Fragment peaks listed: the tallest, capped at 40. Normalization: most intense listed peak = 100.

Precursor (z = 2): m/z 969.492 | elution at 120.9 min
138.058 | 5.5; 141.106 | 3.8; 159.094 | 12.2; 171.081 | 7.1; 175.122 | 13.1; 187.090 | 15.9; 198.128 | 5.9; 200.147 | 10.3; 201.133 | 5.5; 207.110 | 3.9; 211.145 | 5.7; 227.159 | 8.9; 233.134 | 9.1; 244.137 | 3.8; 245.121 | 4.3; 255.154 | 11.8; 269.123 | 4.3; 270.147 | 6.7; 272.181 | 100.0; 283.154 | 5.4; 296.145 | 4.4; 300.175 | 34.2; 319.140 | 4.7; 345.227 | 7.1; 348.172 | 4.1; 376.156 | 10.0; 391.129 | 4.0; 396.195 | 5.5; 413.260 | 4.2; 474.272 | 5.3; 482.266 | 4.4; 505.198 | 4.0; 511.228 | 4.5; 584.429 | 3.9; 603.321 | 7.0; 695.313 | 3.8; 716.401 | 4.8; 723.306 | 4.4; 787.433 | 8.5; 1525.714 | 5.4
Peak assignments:
immonium W: 159.09
y1: 175.12
a2: 272.18
b2: 300.18
y3: 345.23
int. PYD: 376.16
b3: 413.26
y4: 474.27
b4-H2O: 482.27
int. PYDE: 505.20
y5: 603.32
y6: 716.40
int. PYDEFA: 723.31
y7: 787.43
y13: 1525.71
Possible peptides:
#1 WIISPYDEFAIEEGIR - 0.99
Explained intensity: 60%
Cleavages seen: 8 of 15
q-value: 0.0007
Precursor neutral mass: 1936.969 Da
Residues the ladder does not order: W1-I2, S4-F9, G14-I15

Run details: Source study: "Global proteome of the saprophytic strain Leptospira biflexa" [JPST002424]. Conditions of this sample: organism: Leptospira biflexa; strain: serovar Patoc strain Patoc 1 (Paris); fraction: gel section 11. The peptides result from digestion with trypsin. Mass spectrometer: Q Exactive.